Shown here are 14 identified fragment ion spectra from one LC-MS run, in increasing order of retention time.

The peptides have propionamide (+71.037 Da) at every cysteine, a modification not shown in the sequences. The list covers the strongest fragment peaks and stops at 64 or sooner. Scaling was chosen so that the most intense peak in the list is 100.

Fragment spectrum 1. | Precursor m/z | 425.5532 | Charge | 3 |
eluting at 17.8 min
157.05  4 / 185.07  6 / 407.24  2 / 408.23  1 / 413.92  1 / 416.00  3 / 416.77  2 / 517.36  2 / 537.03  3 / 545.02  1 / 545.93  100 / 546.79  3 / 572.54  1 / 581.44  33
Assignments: [(545.93, "y10²⁺"), (581.44, "y11²⁺"), (185.07, "b2"), (157.05, "a2")]
First choice: LAGSNRNETNAK
Conf.: good, 90%
Explained intensity: 88%; Cleavages seen: 2 of 11; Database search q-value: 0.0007; Neutral mass: 1273.638 Da

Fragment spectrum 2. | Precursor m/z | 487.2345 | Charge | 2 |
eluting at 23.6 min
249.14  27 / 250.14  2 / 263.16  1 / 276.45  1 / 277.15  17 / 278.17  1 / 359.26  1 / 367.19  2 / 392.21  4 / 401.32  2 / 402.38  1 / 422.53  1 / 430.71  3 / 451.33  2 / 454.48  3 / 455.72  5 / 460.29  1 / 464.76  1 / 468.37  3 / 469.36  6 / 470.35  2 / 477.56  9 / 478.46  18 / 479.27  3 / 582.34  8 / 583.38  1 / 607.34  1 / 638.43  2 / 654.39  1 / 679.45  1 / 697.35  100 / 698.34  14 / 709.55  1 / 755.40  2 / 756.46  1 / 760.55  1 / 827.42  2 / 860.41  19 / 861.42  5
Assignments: [(367.19, "y3"), (582.34, "y5"), (697.35, "y6"), (860.41, "y7"), (430.71, "y7²⁺"), (277.15, "b2"), (392.21, "b3"), (479.27, "b4"), (827.42, "b7"), (249.14, "a2"), (478.46, "prec-H2O²⁺"), (583.38, "y5 isotope"), (698.34, "y6 isotope"), (861.42, "y7 isotope")]
First choice: IYDSQGYK
Conf.: firm, 99%
Explained intensity: 81%; Cleavages seen: 6 of 7; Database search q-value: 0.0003; Neutral mass: 972.454 Da

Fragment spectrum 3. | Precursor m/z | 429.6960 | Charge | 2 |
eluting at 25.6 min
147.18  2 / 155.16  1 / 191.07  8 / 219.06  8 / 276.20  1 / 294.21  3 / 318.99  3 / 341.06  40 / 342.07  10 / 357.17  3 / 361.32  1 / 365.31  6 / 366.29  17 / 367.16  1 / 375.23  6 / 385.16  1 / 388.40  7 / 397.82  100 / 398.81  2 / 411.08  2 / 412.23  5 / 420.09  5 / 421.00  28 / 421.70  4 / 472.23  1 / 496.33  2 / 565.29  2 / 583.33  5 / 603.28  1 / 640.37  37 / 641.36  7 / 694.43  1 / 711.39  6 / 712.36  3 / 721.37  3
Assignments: [(147.18, "y1"), (294.21, "y2"), (365.31, "y3"), (496.33, "y4"), (583.33, "y5"), (640.37, "y6"), (711.39, "y7"), (219.06, "b2"), (712.36, "b7"), (191.07, "a2"), (421.00, "prec-H2O²⁺"), (641.36, "y6 isotope")]
First choice: M[Oxidation]AGSMAFK
Conf.: firm, 99%
Explained intensity: 35%; Cleavages seen: 7 of 7; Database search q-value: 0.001; Neutral mass: 857.377 Da

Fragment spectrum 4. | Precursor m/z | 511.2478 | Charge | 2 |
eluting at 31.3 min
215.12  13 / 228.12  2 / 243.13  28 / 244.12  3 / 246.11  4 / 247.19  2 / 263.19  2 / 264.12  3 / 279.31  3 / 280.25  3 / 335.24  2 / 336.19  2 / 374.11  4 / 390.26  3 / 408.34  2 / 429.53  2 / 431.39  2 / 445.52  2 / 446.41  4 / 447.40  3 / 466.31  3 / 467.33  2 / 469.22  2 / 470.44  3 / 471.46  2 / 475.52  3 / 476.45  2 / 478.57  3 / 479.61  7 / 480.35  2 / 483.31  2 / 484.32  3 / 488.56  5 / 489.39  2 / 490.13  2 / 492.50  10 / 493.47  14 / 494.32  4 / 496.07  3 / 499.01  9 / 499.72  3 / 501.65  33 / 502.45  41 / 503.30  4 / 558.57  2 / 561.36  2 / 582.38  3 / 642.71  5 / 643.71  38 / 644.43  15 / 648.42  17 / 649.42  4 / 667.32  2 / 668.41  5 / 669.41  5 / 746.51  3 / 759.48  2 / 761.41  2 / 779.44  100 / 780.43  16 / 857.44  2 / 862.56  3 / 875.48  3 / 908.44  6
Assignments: [(246.11, "y2"), (561.36, "y5"), (648.42, "y6"), (779.44, "y7"), (908.44, "y8"), (243.13, "b2"), (374.11, "b3"), (875.48, "b8"), (761.41, "y7-H2O"), (857.44, "b8-H2O"), (215.12, "a2"), (502.45, "prec-H2O²⁺"), (649.42, "y6 isotope"), (780.43, "y7 isotope")]
First choice: LEMSDEAVK
Conf.: firm, 99%
Explained intensity: 50%; Cleavages seen: 6 of 8; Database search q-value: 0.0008; Neutral mass: 1020.481 Da

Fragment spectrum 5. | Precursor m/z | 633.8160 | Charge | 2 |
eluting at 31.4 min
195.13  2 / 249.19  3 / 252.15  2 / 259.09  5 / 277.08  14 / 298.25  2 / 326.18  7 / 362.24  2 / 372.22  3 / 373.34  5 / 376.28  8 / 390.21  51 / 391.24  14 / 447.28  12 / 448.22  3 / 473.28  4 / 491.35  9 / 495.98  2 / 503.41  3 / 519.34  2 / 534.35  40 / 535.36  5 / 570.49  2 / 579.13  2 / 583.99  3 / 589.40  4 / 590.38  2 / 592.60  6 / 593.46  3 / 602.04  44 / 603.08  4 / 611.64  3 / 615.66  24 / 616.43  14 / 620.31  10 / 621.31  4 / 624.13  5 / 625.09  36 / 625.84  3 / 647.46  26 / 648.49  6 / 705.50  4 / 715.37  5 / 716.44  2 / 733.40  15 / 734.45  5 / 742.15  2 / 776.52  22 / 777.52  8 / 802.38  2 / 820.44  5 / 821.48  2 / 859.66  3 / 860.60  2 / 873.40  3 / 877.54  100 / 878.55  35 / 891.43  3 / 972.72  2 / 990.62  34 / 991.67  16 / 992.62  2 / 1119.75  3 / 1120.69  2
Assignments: [(376.28, "y3"), (447.28, "y4"), (534.35, "y5"), (647.46, "y6"), (776.52, "y7"), (877.54, "y8"), (990.62, "y9"), (1119.75, "y10"), (277.08, "b2"), (390.21, "b3"), (491.35, "b4"), (620.31, "b5"), (733.40, "b6"), (820.44, "b7"), (891.43, "b8"), (259.09, "b2-H2O"), (372.22, "b3-H2O"), (473.28, "b4-H2O"), (715.37, "b6-H2O"), (802.38, "b7-H2O"), (873.40, "b8-H2O"), (249.19, "a2"), (362.24, "a3"), (625.09, "prec-H2O²⁺"), (391.24, "b3 isotope"), (448.22, "y4 isotope"), (535.36, "y5 isotope"), (621.31, "b5 isotope"), (648.49, "y6 isotope"), (716.44, "b6-H2O isotope"), (734.45, "b6 isotope"), (777.52, "y7 isotope"), (821.48, "b7 isotope"), (878.55, "y8 isotope"), (991.67, "y9 isotope")]
First choice: M[Oxidation]EITEISATQK
Conf.: firm, 99%
Explained intensity: 76%; Cleavages seen: 8 of 10; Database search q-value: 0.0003; Neutral mass: 1265.617 Da

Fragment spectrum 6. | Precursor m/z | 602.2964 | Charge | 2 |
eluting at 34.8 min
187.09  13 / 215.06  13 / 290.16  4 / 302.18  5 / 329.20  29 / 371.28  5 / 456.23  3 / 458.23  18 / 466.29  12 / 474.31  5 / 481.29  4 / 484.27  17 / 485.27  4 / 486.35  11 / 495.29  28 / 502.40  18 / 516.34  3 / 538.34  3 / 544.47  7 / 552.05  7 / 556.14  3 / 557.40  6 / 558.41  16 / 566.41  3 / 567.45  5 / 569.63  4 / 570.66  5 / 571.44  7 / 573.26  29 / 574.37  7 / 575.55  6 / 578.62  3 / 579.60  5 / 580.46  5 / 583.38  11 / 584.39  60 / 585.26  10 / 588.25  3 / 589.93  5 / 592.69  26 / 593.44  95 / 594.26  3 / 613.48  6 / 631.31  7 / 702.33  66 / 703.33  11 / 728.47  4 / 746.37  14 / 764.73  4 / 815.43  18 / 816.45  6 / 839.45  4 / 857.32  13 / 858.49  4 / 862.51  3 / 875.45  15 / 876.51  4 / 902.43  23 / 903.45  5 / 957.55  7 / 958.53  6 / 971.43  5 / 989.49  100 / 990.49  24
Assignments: [(329.20, "y3"), (458.23, "y4"), (573.26, "y5"), (702.33, "y6"), (815.43, "y7"), (902.43, "y8"), (989.49, "y9"), (495.29, "y9²⁺"), (215.06, "b2"), (302.18, "b3"), (502.40, "b5"), (631.31, "b6"), (746.37, "b7"), (875.45, "b8"), (971.43, "y9-H2O"), (486.35, "y9-H2O²⁺"), (371.28, "b4-H2O"), (484.27, "b5-H2O"), (857.32, "b8-H2O"), (187.09, "a2"), (474.31, "a5"), (593.44, "prec-H2O²⁺"), (485.27, "b5-H2O isotope"), (574.37, "y5 isotope"), (703.33, "y6 isotope"), (816.45, "y7 isotope"), (858.49, "b8-H2O isotope"), (876.51, "b8 isotope"), (903.45, "y8 isotope"), (990.49, "y9 isotope")]
First choice: TLSSLEDEPGR
Conf.: firm, 99%
Explained intensity: 70%; Cleavages seen: 7 of 10; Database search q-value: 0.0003; Neutral mass: 1202.578 Da

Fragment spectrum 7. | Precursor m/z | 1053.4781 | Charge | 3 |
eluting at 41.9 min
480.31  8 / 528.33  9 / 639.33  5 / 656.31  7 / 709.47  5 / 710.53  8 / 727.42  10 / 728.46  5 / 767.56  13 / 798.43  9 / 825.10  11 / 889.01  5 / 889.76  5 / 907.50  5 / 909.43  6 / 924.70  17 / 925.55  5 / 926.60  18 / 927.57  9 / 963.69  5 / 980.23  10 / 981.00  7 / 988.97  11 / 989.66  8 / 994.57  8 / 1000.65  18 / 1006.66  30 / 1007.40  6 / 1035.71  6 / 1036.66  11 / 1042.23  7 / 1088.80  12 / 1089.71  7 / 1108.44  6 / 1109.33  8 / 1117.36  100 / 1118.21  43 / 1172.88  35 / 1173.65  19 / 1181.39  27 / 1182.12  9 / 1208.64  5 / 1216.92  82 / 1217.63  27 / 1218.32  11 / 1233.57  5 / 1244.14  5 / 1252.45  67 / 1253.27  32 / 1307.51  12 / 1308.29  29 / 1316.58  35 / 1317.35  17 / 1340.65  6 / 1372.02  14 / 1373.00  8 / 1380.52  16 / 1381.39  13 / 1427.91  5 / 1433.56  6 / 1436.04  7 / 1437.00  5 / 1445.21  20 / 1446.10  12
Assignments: [(480.31, "y4"), (907.50, "y8"), (767.56, "y14²⁺"), (825.10, "y15²⁺"), (889.01, "y16²⁺"), (924.70, "y17²⁺"), (1088.80, "y20²⁺"), (1117.36, "y21²⁺"), (1181.39, "y22²⁺"), (1216.92, "y23²⁺"), (1252.45, "y24²⁺"), (1316.58, "y25²⁺"), (1380.52, "y26²⁺"), (528.33, "b5"), (656.31, "b6"), (727.42, "b7"), (798.43, "b8"), (926.60, "b9"), (639.33, "b6-NH3"), (709.47, "b7-H2O"), (909.43, "b9-NH3"), (728.46, "b7 isotope"), (927.57, "b9 isotope")]
First choice: AAQEQQAAQGAEQAQDNGPKDDNVVDADFK
Conf.: firm, 99%
Explained intensity: 48%; Cleavages seen: 13 of 29; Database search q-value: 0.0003; Neutral mass: 3157.412 Da

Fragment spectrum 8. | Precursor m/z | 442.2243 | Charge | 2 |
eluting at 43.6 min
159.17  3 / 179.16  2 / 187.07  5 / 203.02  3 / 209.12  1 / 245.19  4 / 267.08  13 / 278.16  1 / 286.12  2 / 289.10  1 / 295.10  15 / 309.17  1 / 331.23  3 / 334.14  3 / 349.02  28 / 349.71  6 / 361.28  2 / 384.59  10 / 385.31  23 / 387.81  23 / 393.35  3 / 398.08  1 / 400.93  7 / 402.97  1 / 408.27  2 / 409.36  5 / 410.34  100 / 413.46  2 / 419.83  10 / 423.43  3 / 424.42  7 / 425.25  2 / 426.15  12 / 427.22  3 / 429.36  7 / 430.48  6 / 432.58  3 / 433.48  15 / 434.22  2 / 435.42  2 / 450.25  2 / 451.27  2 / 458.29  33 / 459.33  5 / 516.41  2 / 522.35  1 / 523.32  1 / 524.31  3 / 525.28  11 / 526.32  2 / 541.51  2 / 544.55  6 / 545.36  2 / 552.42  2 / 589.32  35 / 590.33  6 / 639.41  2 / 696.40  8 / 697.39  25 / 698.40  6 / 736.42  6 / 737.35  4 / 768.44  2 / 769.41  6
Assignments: [(361.28, "y3"), (458.29, "y4"), (589.32, "y5"), (736.42, "y6"), (295.10, "b2"), (426.15, "b3"), (737.35, "b6"), (408.27, "b3-H2O"), (267.08, "a2"), (433.48, "prec-H2O²⁺"), (427.22, "b3 isotope"), (459.33, "y4 isotope"), (590.33, "y5 isotope")]
First choice: M[Oxidation]FMPTLK
Conf.: firm, 99%
Explained intensity: 29%; Cleavages seen: 5 of 6; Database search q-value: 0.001; Neutral mass: 882.434 Da

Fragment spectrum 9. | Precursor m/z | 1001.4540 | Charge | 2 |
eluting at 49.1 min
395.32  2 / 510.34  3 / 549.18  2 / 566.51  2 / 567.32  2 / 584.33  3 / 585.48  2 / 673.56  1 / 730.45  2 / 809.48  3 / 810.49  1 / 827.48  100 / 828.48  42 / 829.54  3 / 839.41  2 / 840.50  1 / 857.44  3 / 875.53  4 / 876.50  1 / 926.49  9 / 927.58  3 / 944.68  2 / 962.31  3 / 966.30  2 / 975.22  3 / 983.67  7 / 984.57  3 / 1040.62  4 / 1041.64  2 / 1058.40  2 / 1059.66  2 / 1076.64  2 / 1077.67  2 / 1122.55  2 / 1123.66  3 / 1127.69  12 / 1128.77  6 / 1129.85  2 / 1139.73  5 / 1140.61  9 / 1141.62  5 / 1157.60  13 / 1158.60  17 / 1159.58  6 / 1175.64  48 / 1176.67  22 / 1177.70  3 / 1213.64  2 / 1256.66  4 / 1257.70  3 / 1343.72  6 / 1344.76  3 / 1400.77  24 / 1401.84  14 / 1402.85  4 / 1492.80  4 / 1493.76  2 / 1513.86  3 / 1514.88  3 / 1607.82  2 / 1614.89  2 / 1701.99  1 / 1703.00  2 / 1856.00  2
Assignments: [(395.32, "y3"), (510.34, "y4"), (730.45, "y6"), (827.48, "y7"), (926.49, "y8"), (1040.62, "y9"), (1127.69, "y10"), (1256.66, "y11"), (1343.72, "y12"), (1400.77, "y13"), (1513.86, "y14"), (875.53, "b9"), (1076.64, "b11"), (1175.64, "b12"), (1492.80, "b15"), (1607.82, "b16"), (1856.00, "b18"), (809.48, "y7-H2O"), (584.33, "b6-H2O"), (857.44, "b9-H2O"), (1157.60, "b12-H2O"), (1158.60, "b12-NH3"), (828.48, "y7 isotope"), (876.50, "b9 isotope"), (927.58, "y8 isotope"), (1041.64, "y9 isotope"), (1128.77, "y10 isotope"), (1159.58, "b12-NH3 isotope"), (1176.67, "b12 isotope"), (1257.70, "y11 isotope"), (1344.76, "y12 isotope"), (1401.84, "y13 isotope"), (1493.76, "b15 isotope"), (1514.88, "y14 isotope")]
First choice: NGESTIGSESNVPGYDTFK
Conf.: firm, 99%
Explained intensity: 82%; Cleavages seen: 12 of 18; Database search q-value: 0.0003; Neutral mass: 2000.893 Da

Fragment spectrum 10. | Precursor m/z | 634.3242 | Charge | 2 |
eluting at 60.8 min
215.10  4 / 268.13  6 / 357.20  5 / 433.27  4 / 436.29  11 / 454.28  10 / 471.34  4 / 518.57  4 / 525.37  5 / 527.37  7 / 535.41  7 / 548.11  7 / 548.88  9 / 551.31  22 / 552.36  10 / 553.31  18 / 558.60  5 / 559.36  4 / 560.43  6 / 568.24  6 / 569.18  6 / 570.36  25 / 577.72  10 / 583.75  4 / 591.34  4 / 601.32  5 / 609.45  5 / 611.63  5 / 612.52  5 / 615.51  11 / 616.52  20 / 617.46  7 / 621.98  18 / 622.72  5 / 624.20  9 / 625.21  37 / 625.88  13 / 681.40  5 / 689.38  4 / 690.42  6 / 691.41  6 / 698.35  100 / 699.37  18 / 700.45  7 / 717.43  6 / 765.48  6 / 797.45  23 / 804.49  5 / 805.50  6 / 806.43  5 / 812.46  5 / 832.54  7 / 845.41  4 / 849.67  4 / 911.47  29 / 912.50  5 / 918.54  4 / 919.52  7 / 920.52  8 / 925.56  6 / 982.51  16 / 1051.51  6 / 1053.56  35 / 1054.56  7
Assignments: [(436.29, "y3"), (551.31, "y4"), (698.35, "y5"), (797.45, "y6"), (911.47, "y7"), (982.51, "y8"), (1053.56, "y9"), (527.37, "y9²⁺"), (577.72, "y10²⁺"), (215.10, "b2"), (357.20, "b4"), (471.34, "b5"), (570.36, "b6"), (717.43, "b7"), (832.54, "b8"), (681.40, "y5-NH3"), (268.13, "b3-H2O"), (454.28, "b5-NH3"), (553.31, "b6-NH3"), (804.49, "a8"), (625.21, "prec-H2O²⁺"), (912.50, "y7 isotope"), (1054.56, "y9 isotope")]
First choice: ITAANVFDFNR
Conf.: firm, 99%
Explained intensity: 58%; Cleavages seen: 8 of 10; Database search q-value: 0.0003; Neutral mass: 1266.634 Da

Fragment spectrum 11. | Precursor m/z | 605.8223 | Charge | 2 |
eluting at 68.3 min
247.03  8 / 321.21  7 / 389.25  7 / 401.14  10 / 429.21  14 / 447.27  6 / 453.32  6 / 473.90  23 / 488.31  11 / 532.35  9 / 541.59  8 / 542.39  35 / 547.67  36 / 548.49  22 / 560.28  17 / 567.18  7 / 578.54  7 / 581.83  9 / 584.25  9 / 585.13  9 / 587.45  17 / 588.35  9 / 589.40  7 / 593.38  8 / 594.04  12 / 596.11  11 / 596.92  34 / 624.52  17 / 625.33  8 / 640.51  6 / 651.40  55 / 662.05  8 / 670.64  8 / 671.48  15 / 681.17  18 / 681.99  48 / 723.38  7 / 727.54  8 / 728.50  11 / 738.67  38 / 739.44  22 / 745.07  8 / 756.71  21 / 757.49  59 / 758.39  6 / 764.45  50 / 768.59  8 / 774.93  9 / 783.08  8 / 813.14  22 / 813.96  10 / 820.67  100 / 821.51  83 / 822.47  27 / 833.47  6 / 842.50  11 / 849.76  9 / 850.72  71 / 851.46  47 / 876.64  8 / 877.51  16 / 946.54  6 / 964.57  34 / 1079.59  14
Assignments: [(389.25, "y3"), (488.31, "y4"), (651.40, "y5"), (764.45, "y6"), (877.51, "y7"), (964.57, "y8"), (1079.59, "y9"), (247.03, "b2"), (447.27, "b4"), (560.28, "b5"), (723.38, "b6"), (946.54, "y8-H2O"), (429.21, "b4-H2O"), (596.92, "prec-H2O²⁺")]
First choice: MDSLLYVIEK
Conf.: firm, 99%
Explained intensity: 22%; Cleavages seen: 7 of 9; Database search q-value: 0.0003; Neutral mass: 1209.630 Da

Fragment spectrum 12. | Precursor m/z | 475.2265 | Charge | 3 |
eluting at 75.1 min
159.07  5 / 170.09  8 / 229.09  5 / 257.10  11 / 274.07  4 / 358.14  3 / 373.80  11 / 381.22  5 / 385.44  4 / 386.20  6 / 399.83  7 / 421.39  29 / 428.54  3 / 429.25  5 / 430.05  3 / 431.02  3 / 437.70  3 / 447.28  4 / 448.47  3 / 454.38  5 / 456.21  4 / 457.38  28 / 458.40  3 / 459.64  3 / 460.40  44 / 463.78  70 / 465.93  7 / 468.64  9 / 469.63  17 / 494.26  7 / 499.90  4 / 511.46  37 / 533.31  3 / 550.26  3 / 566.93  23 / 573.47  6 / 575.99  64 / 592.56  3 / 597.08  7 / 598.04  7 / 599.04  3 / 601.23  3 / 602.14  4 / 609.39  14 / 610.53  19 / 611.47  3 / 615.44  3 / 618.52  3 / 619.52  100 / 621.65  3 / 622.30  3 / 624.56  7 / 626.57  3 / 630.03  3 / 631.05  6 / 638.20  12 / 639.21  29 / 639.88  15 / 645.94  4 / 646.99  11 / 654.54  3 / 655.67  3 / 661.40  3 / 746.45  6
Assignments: [(381.22, "y3"), (494.26, "y4"), (609.39, "y5"), (746.45, "y6"), (373.80, "y6²⁺"), (511.46, "y8²⁺"), (575.99, "y9²⁺"), (619.52, "y10²⁺"), (274.07, "b2"), (550.26, "b4"), (639.21, "b10²⁺"), (566.93, "y9-H2O²⁺"), (610.53, "y10-H2O²⁺"), (469.63, "prec-H2O³⁺")]
First choice: WSEFQHDLFSK
Conf.: firm, 99%
Explained intensity: 46%; Cleavages seen: 9 of 10; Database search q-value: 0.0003; Neutral mass: 1422.658 Da

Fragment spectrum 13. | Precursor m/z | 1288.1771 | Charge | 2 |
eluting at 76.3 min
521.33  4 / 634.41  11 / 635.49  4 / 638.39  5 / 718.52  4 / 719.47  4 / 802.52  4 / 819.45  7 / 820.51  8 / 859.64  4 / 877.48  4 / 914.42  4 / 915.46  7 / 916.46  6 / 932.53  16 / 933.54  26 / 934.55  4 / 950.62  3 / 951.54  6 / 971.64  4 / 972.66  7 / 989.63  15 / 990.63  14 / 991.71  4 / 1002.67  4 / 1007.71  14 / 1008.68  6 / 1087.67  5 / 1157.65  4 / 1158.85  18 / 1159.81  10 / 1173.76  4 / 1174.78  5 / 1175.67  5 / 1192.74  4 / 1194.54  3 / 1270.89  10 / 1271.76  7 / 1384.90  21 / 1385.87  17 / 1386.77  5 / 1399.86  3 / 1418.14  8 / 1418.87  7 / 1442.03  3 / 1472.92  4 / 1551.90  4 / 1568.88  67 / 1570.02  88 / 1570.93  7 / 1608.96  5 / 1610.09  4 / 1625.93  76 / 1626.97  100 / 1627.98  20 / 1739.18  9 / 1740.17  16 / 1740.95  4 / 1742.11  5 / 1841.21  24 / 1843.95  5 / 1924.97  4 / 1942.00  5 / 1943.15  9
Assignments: [(521.33, "y4"), (634.41, "y5"), (1158.85, "y10"), (1384.90, "y12"), (1568.88, "y14"), (1625.93, "y15"), (1739.18, "y16"), (950.62, "b8"), (1007.71, "b9"), (1742.11, "b16"), (1942.00, "b18"), (1551.90, "y14-NH3"), (1608.96, "y15-NH3"), (718.52, "b6-H2O"), (719.47, "b6-NH3"), (819.45, "b7-H2O"), (820.51, "b7-NH3"), (932.53, "b8-H2O"), (933.54, "b8-NH3"), (989.63, "b9-H2O"), (1087.67, "b10-NH3"), (1173.76, "b11-H2O"), (1174.78, "b11-NH3"), (1399.86, "b13-H2O"), (1270.89, "b12-H2O or y11-NH3"), (635.49, "y5 isotope"), (934.55, "b8-NH3 isotope"), (1008.68, "b9 isotope"), (1159.81, "y10 isotope"), (1385.87, "y12 isotope"), (1610.09, "y15-NH3 isotope")]
First choice: MLNTLYTLGPSPEPNLTVLWSTK
Conf.: good, 90%
Explained intensity: 49%; Cleavages seen: 8 of 22; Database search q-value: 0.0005; Neutral mass: 2574.340 Da

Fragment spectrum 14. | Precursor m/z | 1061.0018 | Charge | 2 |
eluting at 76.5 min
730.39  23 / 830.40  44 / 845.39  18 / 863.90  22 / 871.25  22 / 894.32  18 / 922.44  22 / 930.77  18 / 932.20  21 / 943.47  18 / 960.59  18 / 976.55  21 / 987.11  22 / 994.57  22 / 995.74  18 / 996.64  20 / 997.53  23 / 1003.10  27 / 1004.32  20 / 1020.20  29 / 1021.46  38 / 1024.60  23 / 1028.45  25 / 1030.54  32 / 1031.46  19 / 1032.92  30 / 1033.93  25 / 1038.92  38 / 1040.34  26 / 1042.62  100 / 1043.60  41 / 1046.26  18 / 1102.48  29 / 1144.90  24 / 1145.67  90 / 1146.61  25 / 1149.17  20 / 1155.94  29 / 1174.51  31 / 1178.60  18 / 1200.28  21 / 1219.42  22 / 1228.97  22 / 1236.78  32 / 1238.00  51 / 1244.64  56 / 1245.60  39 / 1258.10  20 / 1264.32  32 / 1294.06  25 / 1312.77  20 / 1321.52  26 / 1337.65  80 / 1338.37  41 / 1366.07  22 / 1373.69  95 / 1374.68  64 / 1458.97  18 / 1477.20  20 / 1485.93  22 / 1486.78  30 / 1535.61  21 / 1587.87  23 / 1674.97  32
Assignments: [(830.40, "y6"), (943.47, "y7"), (1030.54, "y8"), (1145.67, "y9"), (1244.64, "y10"), (1373.69, "y11"), (1486.78, "y12"), (1587.87, "y13"), (1674.97, "y14"), (976.55, "b9"), (1178.60, "b11"), (730.39, "b7-H2O"), (1031.46, "y8 isotope"), (1146.61, "y9 isotope"), (1245.60, "y10 isotope"), (1374.68, "y11 isotope")]
First choice: FLGESTIEVDSIEDYFEK
Conf.: firm, 99%
Explained intensity: 32%; Cleavages seen: 9 of 17; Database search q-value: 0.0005; Neutral mass: 2119.989 Da

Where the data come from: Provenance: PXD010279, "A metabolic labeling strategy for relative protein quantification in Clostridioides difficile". Species: Clostridioides difficile 630. The study establishes 15N metabolic labeling for relative protein quantification in Clostridioides difficile 630Δerm. Cytosolic proteomes of cells grown in complex medium (BHI) and two minimal media (CDMM, CDCM), harvested in late exponential and early stationary phase in biological triplicates, were spiked with a 15N-labelled heavy standard and compared with label-free quantification (NSAF, LFQ). Sample conditions: strain: 630Δerm; material: cells; extract: cytosolic protein fraction; medium: brain heart infusion (BHI) complex medium; time: late exponential phase; internal standard: 15N-labelled cells grown on 15N-CDCM. The protease used was trypsin. Acquisition details: instrument LTQ Orbitrap Velos, fragmentation CID. MS2 resolution: low (0.5 m/z tolerance).